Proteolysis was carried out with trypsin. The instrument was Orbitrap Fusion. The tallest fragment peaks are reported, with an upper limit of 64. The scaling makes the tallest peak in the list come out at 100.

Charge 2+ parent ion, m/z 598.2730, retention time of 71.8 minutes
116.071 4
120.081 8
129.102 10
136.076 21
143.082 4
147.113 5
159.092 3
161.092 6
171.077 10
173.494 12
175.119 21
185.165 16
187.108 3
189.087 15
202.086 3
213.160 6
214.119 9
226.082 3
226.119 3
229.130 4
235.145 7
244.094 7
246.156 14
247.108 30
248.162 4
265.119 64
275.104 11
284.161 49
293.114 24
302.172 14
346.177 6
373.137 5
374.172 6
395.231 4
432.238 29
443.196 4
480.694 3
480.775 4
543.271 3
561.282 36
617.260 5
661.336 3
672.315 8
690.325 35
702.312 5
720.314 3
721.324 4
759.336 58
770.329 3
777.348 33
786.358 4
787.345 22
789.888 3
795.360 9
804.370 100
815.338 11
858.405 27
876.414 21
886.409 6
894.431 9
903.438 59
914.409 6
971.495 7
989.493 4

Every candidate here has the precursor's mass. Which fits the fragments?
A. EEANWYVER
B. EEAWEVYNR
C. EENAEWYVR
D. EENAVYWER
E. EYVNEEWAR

Answer E: EYVNEEWAR.

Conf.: firm
Interpreted peaks:
m/z 136.076: Imm-Y
m/z 159.092: Imm-W
m/z 175.119: y1
m/z 214.119: internal-VN
m/z 226.082: internal-NE-18
m/z 229.130: y2-17
m/z 244.094: internal-NE
m/z 246.156: y2
m/z 265.119: a2
m/z 275.104: b2-18
m/z 293.114: b2
m/z 373.137: internal-NEE
m/z 374.172: b3-18
m/z 432.238: y3
m/z 543.271: y4-18
m/z 561.282: y4
m/z 617.260: b5-18
m/z 672.315: y5-18
m/z 690.325: y5
m/z 786.358: y6-18
m/z 787.345: y6-17
m/z 804.370: y6
m/z 886.409: y7-17
m/z 903.438: y7